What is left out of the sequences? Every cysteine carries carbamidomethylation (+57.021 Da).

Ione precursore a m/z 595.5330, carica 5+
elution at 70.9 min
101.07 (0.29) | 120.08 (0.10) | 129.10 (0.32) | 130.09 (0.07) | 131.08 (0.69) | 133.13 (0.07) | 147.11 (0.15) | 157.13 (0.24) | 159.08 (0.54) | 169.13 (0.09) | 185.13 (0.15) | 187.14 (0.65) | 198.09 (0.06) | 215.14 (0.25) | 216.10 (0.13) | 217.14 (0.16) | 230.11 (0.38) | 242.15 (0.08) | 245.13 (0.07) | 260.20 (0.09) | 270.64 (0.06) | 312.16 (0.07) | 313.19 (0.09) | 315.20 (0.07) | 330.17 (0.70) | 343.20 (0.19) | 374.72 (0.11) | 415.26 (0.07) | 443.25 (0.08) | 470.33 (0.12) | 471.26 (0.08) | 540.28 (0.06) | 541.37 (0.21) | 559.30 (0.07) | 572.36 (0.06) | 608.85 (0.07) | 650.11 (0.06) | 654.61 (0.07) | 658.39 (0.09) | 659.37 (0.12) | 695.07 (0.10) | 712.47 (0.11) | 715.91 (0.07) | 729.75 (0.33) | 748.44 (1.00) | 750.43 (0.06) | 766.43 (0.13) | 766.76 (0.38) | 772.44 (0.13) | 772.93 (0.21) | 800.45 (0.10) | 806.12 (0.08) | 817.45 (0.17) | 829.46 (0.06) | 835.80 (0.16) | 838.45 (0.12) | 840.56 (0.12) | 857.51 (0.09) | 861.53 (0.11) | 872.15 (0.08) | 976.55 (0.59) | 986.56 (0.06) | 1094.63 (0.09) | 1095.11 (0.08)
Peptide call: SAALQSTQSQEEFKLEDLKKLEPILK
Probability correct: 99%
Modifications: none
Theoretical neutral mass: 2972.6070 Da
Error: +7.3 ppm
Intensity explained: 42%
Bonds covered: 14 of 25
Source protein: Axin interactor, dorsalization-associated protein (AIDA, Q96BJ3)
Location: 74-99
Stretches of unproven order: S1-A2, S9-D17, L18-K19, L21-E22
Explained peaks:
147.11,y1
260.20,y2
187.14,y3²⁺
470.33,y4
712.47,y6
840.56,y7
541.37,y9²⁺
729.75,y18³⁺
772.44,y19³⁺
806.12,y20³⁺
159.08,b2
230.11,b3
343.20,b4
471.26,b5
129.10,y1-H2O
130.09,y1-NH3
540.28,b6-H2O
131.08,a2
315.20,a4
313.19,ALQ internal
101.07,imm. Q
120.08,imm. F

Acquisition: The sample comes from Homo sapiens. Recorded for this sample: extract: whole proteome; method: triplex SILAC (light/medium/heavy), basic reversed-phase fractionation, Q Exactive; silac mix: light DMSO, medium lenalidomide 1 uM, heavy lenalidomide 10 uM; fraction: 14. Digestion: trypsin. The data were collected using HCD fragmentation.